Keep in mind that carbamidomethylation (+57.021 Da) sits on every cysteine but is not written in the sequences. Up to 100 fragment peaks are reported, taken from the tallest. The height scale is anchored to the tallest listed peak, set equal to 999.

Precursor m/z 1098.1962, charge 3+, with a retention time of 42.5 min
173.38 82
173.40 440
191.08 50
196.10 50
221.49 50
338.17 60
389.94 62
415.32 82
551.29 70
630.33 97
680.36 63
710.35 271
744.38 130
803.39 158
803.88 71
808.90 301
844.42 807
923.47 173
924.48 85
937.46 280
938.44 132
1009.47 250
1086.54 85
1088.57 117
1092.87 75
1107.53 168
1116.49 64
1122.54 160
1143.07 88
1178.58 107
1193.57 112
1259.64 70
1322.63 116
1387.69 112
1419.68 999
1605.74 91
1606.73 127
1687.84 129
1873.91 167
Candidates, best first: {"SIADLLSEHGHVVEEAWPEALAEEEFQTR": "probable"}
Modified residues: none | Formula: C145H218N38O50 | Theoretical neutral mass: 3291.5684 Da | Mass error: -0.5 ppm | Cleavages seen: 10 of 28 | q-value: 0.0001 | Protein's organism: Ferrimicrobium acidiphilum | Observed mass: 3291.567 Da
Peak annotations:
551.29 y4
630.33 b12++
710.35 y12++
744.38 b14++
803.39 y13++
808.90 b15++
844.42 b16++
937.46 b17++
1009.47 y8
1122.54 y9
1193.57 y10
1259.64 b12
1322.63 y11
1419.68 y12
1605.74 y13
1687.84 b16
1873.91 b17

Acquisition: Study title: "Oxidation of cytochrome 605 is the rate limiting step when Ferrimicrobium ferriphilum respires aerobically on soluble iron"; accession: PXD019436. Source species: Ferrimicrobium acidiphilum DSM 19497. The sample: run type: fraction series; strain: DSM 19497; material: cells; fraction: basic reverse phase fraction 09. Cleavage enzyme: trypsin. Instrument and fragmentation method: Orbitrap Fusion, HCD.